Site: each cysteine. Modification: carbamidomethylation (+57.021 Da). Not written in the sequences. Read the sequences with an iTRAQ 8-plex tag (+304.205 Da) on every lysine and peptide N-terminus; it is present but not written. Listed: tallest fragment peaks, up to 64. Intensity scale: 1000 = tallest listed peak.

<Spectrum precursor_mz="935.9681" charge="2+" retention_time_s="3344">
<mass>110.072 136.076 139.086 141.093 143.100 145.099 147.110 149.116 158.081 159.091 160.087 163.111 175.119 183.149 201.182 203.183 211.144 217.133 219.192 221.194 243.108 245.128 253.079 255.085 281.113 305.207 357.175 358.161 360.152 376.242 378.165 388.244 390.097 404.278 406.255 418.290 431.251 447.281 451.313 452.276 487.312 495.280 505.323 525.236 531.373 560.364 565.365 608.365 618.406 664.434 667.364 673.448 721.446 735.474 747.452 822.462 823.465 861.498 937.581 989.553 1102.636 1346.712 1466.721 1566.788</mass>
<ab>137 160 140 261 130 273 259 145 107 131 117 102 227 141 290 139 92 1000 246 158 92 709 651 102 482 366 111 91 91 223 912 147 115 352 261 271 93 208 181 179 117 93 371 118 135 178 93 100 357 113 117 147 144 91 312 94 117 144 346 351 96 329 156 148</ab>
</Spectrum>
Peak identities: 281.113 y2+, 378.165 y3+, 525.236 y4+, 406.255 b1+, 505.323 b2+, 618.406 b3+, 747.452 b4+, 861.498 b5+, 989.553 b6+, 1102.636 b7+, 1346.712 b9+, 360.152 y3-H2O+, 487.312 b2-H2O+, 357.175 int(LEN), 358.161 int(LED)
Putative peptide: TVLENQLEDFPFD (99%)
Modified residues: only the fixed ones | Chemical formula: C78[13C]7H127N18[15N]O28 | Precursor error: -4.6 ppm | Bond coverage: 10 of 12 | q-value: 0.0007 | Protein match: Dipeptidase (C7M84_020850, A0A3R7P503) | Residues: 82-94 | Neutral mass: 1869.922 Da | Order not shown by the fragments: E8-D9, F12-D13

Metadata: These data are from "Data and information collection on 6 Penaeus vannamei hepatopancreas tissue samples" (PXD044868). Species sampled: Penaeus vannamei. Recorded for this sample: material: hepatopancreas; treatment: white spot syndrome virus infection; time: 12 h post infection. The peptides result from digestion with trypsin. For these measurements the instrument was Q Exactive HF.